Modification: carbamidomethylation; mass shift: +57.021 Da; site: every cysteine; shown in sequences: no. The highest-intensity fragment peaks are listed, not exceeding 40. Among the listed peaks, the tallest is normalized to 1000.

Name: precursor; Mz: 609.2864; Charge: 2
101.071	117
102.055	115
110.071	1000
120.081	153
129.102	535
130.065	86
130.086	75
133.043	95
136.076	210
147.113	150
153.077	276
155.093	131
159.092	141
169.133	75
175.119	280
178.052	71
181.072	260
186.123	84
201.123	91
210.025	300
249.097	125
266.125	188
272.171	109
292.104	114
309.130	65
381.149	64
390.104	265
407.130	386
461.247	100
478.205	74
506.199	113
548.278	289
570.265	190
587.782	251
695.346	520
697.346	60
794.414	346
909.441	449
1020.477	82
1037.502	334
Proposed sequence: (+43.01)-HQDVFSSAQR
Probability correct: 0.99
Mods: carbamylation on the N-terminus
Molecular formula: C50H76N18O18
Calculated mass: 1216.5585 Da
Error: -0.2 ppm
Explained intensity: 58%
Bonds covered: 7 of 9
Protein's organism: Homo sapiens
Measured neutral mass: 1216.558 Da
Stretches of unproven order: S7-Q9
Fragment matches: immonium Q (101.071) | immonium H (110.071) | immonium F (120.081) | a1+ (153.077) | y1+ (175.119) | b1+ (181.072) | b2-NH3+ (292.104) | b2+ (309.130) | b3-NH3+ (407.130) | y4+ (461.247) | b4-NH3+ (506.199) | y5+ (548.278) | y6+ (695.346) | y7+ (794.414) | y8+ (909.441) | y9-NH3+ (1020.477) | y9+ (1037.502)

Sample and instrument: Organism(s): Homo sapiens. The peptides result from digestion with trypsin. The peptide ions were fragmented by HCD.